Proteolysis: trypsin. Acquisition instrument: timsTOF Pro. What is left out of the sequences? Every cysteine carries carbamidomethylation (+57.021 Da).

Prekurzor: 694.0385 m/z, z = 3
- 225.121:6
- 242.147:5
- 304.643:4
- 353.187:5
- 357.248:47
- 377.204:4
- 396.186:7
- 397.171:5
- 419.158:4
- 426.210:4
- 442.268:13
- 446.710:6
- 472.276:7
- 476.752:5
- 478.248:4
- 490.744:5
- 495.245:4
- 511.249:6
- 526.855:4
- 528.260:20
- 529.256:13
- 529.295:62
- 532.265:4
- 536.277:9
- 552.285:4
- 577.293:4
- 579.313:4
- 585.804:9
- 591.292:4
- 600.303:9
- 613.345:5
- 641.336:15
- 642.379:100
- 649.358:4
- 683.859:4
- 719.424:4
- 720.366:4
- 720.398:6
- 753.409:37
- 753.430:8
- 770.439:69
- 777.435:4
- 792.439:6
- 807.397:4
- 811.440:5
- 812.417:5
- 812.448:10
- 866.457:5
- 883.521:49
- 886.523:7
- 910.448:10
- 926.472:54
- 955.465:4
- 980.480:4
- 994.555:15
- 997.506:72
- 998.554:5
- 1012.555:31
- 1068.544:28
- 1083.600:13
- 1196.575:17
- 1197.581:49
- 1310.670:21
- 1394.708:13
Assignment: NYLHIGIDAAELQIGDPIK
Posterior probability: 99%
PTMs: none
Formula: C94H150N24O29
Theoretical neutral mass: 2079.1001 Da
Mass error: -3.1 ppm
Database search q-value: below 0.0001
Observed mass: 2079.094 Da
Fragment matches:
242.147,internal LQ
357.248,y3
377.204,y7-NH3²⁺
442.268,y8²⁺
472.276,y4
490.744,b9-NH3²⁺
528.260,b4
529.295,y5
613.345,a5
641.336,b5
642.379,y6
720.398,y14²⁺
753.409,y7-NH3
770.439,y7
811.440,b7
883.521,y8
926.472,b8
980.480,b9-NH3
994.555,y9-H2O
997.506,b9
1012.555,y9
1068.544,b10
1083.600,y10
1197.581,b11
1310.670,b12